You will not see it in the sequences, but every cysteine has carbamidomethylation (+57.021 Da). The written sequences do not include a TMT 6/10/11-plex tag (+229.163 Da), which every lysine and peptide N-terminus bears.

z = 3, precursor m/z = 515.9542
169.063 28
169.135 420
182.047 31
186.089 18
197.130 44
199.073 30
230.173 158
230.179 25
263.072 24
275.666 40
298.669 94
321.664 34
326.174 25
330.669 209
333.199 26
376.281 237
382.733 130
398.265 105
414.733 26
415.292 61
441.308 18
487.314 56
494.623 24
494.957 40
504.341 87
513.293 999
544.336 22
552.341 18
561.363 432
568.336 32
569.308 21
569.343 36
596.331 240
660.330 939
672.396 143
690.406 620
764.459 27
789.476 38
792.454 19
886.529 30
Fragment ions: 376.281 y1 +K, 504.341 y2 +Q, 561.363 y3 +G, 690.406 y4 +E, 789.476 y5 +V, 886.529 y6 +P, 398.265 b2 +PA, 513.293 b3 +D, 660.330 b4 +M[Oxidation], 487.314 y2-NH3, 544.336 y3-NH3, 672.396 y4-H2O, 596.331 b4-CH4SO, 792.454 b6-CH4SO, 494.623 parent-CH4SO³⁺, 169.135 PV-CO internal, 186.089 GQ internal, 197.130 PV internal, 263.072 DM[Oxidation] internal, 326.174 PVE internal, 230.173 whole tag, 494.957 parent-CH4SO³⁺ 13C
Peptide call: PADM[Oxidation]PVEGQK
Estimated probability: 0.99
Runners-up: n/a
Mods: oxidation on M4; Matched intensity: 84%; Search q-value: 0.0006; Source protein: ABC transporter substrate-binding protein (Dhaf_2828, B8FXD3); Location: 303-312; Protein's organism: Desulfitobacterium hafniense; Precursor neutral mass: 1544.841 Da; Residues the ladder does not order: P1-A2

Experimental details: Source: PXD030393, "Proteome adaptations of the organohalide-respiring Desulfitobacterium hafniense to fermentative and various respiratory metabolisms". The specimen is from Desulfitobacterium hafniense DCB-2. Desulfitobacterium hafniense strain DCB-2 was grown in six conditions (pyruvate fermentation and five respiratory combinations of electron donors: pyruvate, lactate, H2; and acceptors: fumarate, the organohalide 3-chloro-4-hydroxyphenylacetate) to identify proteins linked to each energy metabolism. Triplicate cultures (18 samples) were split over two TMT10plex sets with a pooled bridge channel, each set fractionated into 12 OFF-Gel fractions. Conditions of this sample: strain: DCB-2; material: cells; extract: OFF-Gel peptide fraction; fraction: 01. Protein digestion was performed with trypsin. MS2 spectra: HCD, acquired on Orbitrap Fusion Lumos.